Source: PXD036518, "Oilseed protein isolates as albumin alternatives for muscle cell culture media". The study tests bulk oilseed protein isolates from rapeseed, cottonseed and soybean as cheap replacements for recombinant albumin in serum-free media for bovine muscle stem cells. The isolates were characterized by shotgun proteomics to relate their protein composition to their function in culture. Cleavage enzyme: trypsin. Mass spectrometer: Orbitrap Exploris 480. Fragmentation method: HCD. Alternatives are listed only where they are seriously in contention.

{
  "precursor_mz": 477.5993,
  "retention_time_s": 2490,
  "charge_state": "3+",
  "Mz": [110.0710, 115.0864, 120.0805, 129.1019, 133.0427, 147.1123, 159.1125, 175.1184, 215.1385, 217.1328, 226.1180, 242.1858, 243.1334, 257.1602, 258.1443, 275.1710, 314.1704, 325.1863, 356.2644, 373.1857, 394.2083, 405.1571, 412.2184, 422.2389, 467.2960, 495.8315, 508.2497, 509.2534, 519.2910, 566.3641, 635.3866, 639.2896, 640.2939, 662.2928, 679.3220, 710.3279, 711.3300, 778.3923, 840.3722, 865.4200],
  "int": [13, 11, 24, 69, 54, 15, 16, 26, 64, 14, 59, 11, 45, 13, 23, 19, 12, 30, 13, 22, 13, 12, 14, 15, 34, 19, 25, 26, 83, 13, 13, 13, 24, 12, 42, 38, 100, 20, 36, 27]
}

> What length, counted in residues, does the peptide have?
Length: 12 residues.

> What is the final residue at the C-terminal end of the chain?
K, lysine.

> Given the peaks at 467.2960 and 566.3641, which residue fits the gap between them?
The spacing comes out at 99.0681. That corresponds to valine (V), residue mass 99.0684.

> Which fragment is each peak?
147.1123 [y1 +K], 275.1710 [y2 +Q], 422.2389 [y3 +F], 519.2910 [y4 +P], 679.3220 [y5 +C(+57.02)], 778.3923 [y6 +V], 865.4200 [y7 +S], 242.1858 [b2 +KI], 467.2960 [b4 +PQ], 566.3641 [b5 +V], 129.1019 [y1-H2O], 257.1602 [y2-H2O], 258.1443 [y2-NH3], 662.2928 [y5-NH3], 635.3866 [b6-H2O], 325.1863 [PQV internal], 373.1857 [PFQ internal], 405.1571 [C(+57.02)PF internal], 412.2184 [PQVS internal], 120.0805 [immonium F], 133.0427 [immonium C(cam)]

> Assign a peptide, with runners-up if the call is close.
KIPQVSVC(+57.02)PFQK
Match probability: 0.99

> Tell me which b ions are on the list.
b2, b4 and b5.

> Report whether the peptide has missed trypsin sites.
Uncut after K1; total 1.